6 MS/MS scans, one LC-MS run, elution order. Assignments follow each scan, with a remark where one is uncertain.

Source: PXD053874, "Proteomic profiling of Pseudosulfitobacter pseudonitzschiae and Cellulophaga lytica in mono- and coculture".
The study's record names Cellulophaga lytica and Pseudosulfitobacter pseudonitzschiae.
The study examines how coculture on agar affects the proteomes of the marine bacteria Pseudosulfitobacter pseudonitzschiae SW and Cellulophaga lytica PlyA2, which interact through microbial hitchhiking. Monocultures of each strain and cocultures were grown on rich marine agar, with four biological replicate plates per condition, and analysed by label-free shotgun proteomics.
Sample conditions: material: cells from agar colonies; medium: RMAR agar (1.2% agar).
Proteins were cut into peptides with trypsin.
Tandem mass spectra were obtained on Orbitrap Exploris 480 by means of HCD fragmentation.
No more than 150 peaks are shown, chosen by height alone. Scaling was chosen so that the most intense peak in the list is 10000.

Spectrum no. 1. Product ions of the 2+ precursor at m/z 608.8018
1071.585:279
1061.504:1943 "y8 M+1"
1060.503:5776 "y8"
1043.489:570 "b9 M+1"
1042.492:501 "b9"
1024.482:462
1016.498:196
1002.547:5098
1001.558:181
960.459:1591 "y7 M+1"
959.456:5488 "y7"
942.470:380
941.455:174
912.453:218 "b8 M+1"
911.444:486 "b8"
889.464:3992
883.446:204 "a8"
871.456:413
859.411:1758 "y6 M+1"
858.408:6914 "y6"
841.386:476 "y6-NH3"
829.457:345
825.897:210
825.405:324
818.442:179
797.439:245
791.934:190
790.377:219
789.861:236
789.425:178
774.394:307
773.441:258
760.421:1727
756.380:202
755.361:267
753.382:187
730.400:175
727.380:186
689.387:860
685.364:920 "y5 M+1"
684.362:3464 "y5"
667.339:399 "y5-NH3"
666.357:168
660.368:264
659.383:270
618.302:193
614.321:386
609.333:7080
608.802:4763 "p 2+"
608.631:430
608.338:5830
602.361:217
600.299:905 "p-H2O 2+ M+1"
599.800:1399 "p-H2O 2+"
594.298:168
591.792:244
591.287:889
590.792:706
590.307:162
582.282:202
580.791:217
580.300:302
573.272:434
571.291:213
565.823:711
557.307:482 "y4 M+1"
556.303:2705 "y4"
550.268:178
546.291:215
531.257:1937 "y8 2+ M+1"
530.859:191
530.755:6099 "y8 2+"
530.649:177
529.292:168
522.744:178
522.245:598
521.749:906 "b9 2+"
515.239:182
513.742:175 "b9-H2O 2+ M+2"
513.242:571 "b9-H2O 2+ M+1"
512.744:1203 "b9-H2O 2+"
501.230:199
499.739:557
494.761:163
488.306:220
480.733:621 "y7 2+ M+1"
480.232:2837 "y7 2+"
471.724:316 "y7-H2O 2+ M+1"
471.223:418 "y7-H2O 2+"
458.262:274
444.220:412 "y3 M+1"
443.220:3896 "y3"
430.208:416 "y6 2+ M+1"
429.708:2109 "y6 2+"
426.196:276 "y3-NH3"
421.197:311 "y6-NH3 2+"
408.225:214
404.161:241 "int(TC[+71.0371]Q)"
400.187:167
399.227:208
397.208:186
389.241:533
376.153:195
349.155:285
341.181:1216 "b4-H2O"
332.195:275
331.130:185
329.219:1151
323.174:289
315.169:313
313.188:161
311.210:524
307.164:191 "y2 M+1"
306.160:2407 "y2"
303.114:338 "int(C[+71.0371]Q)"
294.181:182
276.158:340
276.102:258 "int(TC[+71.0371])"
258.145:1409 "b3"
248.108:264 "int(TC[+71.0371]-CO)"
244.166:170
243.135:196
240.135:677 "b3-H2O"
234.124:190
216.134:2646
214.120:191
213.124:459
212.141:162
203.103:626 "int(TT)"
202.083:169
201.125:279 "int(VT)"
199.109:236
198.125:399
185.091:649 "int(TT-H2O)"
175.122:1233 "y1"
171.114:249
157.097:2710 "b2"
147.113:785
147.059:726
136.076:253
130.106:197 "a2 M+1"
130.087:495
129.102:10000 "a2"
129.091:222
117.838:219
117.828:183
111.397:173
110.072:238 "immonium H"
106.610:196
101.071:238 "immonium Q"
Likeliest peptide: GVTTC[+71.0371]QLHMR
Match probability: 0.90
Probable co-eluting peptide: SKIEASNVLEK/2 at m/z 609.34, with 147.11 [y1], 216.13 [b2], 276.16 [y2], 329.22 [b3], 389.24 [y3], 458.26 [b4], 488.31 [y4], 689.39 [y6], 760.42 [y7], 889.46 [y8], 1002.55 [y9]

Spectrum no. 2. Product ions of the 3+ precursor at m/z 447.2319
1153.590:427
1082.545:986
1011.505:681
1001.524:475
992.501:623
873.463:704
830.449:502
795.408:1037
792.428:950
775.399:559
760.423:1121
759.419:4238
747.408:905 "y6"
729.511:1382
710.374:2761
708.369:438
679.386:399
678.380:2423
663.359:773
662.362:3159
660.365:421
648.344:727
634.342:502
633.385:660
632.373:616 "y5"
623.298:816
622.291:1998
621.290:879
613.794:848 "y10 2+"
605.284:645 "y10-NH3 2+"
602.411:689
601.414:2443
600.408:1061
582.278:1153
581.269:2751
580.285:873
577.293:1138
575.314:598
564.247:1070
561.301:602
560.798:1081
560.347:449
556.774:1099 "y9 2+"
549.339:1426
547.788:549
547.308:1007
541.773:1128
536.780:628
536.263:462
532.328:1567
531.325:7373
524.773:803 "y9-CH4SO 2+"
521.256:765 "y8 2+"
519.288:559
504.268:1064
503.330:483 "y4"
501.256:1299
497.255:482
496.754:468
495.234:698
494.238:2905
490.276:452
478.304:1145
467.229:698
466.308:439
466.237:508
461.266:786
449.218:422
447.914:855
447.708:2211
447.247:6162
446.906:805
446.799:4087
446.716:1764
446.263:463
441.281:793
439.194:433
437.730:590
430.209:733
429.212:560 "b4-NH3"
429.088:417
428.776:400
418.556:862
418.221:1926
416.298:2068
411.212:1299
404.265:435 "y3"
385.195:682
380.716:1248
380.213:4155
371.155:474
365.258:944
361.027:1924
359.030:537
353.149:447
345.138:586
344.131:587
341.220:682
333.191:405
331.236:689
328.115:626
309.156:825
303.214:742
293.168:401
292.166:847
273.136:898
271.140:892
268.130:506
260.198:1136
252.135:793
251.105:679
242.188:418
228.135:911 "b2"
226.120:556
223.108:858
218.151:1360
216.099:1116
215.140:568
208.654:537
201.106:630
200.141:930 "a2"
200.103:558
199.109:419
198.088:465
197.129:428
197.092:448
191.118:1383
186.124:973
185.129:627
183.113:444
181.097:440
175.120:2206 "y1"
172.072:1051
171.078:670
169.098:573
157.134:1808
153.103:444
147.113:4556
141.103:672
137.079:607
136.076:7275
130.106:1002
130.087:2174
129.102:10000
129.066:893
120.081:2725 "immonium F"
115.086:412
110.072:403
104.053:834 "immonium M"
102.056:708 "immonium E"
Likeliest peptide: INAFM[Oxidation]DEVKTR
Match probability: 0.90
PTMs: oxidation on M5
Elemental formula: C57H94N16O19S
Explained intensity: 9%

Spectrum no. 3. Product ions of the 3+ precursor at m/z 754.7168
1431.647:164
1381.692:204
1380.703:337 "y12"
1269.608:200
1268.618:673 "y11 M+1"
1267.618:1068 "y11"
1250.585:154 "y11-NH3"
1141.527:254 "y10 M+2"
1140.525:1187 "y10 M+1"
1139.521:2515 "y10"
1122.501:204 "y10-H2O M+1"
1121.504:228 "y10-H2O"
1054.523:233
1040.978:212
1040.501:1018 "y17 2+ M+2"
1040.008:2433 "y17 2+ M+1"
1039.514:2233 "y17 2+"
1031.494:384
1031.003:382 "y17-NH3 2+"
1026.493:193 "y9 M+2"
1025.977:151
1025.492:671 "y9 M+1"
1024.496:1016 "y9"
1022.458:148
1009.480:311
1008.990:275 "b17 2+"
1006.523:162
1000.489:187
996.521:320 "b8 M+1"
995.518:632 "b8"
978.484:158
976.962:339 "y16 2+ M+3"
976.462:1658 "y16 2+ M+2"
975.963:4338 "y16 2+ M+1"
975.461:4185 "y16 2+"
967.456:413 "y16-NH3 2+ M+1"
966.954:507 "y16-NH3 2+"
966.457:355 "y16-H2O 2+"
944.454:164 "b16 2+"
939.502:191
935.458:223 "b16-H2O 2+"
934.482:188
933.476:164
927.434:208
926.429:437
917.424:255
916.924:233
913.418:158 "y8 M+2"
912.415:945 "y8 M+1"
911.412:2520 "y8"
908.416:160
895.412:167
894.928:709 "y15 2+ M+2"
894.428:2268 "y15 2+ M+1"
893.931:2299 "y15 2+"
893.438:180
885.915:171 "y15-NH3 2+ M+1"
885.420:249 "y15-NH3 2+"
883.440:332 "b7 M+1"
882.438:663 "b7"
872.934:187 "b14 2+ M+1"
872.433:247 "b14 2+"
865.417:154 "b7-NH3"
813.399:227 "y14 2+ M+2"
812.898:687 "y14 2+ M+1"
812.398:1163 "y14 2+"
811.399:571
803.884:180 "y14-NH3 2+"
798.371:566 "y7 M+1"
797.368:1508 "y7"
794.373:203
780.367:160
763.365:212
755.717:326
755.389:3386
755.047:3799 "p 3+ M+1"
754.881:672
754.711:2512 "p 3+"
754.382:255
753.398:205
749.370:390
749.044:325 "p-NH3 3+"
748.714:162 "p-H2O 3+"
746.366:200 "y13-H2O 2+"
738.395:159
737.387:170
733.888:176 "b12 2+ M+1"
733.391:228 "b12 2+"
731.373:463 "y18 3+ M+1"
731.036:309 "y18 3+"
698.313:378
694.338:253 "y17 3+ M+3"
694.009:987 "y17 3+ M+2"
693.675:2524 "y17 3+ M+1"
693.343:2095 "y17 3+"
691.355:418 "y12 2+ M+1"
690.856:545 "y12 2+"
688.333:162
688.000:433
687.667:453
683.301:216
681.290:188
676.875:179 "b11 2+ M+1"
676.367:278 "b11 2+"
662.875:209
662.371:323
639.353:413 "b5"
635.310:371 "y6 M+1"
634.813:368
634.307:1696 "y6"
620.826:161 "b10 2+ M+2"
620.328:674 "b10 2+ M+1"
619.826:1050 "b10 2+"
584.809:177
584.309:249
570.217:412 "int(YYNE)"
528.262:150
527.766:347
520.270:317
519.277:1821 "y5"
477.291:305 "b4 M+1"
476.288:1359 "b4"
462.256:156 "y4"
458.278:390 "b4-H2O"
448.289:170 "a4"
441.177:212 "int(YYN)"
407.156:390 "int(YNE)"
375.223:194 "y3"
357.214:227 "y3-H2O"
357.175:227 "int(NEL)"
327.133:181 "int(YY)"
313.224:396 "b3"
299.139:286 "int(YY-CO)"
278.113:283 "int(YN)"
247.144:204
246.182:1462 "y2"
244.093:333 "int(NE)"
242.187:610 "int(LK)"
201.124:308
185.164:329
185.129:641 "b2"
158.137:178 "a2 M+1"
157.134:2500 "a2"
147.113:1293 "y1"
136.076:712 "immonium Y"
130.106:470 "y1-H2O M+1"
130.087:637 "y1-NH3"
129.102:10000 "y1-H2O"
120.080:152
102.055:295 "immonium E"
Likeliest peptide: ALKYYNELKDINYDGSEVK
Match probability: 0.99
PTMs: none
Elemental formula: C102H156N24O34
Explained intensity: 84%

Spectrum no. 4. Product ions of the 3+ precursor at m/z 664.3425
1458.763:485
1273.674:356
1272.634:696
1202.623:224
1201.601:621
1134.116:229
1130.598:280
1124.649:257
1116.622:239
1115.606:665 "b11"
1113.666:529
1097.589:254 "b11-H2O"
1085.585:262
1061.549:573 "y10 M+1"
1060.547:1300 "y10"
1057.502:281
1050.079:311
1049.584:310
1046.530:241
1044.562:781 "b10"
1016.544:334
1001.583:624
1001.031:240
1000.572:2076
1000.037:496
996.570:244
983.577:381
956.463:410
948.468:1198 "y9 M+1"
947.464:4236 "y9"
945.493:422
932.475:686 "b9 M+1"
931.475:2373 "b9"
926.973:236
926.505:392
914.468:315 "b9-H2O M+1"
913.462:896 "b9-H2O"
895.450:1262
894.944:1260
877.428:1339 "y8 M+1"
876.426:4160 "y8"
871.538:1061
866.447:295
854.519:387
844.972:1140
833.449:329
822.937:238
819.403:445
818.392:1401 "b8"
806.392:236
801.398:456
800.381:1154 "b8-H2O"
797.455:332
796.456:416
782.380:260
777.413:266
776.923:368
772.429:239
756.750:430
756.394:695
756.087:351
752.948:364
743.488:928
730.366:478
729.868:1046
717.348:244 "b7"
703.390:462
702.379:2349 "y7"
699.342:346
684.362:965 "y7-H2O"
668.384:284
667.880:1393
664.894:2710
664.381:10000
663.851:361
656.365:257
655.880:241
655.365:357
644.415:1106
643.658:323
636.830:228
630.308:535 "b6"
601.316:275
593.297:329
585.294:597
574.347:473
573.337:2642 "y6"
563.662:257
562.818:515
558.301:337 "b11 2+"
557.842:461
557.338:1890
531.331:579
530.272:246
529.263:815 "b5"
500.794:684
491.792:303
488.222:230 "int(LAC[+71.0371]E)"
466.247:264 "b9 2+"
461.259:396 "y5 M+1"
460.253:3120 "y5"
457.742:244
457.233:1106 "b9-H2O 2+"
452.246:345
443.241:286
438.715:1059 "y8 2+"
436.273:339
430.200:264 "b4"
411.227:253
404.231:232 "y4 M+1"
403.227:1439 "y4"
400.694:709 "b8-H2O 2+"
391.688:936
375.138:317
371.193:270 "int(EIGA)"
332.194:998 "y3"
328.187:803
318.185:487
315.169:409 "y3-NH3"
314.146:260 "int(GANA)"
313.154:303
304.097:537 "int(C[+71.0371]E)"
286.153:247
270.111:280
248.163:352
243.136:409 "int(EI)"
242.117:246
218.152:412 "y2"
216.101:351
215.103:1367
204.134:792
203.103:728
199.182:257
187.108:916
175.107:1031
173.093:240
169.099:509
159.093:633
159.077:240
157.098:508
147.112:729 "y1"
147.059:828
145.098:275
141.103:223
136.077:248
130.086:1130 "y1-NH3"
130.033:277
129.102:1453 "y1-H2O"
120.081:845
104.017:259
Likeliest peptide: DKDAVTSTLLAC[+71.0371]EIGANAK
Match probability: 0.90

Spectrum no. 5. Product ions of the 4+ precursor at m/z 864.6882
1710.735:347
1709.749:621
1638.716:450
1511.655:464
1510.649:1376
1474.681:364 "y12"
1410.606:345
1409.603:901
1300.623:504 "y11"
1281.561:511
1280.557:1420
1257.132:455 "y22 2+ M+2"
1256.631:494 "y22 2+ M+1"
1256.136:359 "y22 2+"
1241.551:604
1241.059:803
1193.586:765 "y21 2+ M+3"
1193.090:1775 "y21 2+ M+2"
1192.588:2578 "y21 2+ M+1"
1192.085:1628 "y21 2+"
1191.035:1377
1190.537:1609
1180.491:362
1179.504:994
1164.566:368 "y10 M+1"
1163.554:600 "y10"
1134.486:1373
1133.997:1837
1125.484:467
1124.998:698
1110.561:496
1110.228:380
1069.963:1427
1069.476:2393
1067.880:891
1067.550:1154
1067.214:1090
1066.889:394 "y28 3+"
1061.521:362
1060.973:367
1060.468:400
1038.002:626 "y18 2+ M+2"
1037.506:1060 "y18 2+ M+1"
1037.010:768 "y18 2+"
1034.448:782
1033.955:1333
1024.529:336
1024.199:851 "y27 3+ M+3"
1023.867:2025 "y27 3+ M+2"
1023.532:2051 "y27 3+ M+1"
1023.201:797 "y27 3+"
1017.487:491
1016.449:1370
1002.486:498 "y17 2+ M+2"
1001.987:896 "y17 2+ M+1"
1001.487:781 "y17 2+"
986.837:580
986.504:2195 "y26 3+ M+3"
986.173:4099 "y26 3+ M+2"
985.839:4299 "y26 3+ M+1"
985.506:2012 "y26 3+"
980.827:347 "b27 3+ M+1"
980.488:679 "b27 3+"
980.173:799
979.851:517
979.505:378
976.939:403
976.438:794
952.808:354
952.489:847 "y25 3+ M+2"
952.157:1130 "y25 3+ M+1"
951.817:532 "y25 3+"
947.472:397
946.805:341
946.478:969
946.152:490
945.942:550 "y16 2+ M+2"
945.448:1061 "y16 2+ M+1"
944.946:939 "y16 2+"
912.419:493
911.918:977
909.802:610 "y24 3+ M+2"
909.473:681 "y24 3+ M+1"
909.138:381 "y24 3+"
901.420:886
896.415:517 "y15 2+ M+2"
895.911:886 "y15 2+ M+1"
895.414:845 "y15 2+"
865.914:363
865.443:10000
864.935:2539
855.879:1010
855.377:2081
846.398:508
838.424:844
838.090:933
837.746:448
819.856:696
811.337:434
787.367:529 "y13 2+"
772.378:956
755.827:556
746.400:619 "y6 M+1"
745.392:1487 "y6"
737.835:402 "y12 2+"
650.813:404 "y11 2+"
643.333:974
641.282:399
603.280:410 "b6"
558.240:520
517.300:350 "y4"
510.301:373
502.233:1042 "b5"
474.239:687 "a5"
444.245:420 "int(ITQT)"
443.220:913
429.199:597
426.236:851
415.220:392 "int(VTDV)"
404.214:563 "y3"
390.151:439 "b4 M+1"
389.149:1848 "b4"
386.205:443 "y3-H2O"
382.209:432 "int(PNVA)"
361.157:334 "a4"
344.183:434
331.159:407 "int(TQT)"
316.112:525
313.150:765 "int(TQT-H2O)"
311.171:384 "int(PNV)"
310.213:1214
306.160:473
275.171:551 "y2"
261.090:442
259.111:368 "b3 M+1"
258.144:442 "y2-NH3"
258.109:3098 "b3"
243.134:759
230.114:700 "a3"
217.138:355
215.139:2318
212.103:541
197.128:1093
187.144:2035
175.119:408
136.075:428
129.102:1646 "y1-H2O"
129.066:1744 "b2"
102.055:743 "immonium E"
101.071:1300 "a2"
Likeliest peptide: GAEMITQTIKPNVAIVTDVC[+71.0371]HDTTTPMIEQK
Match probability: 0.90

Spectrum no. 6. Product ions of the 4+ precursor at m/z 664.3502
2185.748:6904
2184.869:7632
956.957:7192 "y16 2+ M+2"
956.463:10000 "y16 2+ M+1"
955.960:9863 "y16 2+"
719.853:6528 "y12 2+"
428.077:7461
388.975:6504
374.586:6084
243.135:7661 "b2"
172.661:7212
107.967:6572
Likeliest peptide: LELFKLPDFINTMMENKWLGSK
Match probability: 0.60
Runners-up: none of these [0.40]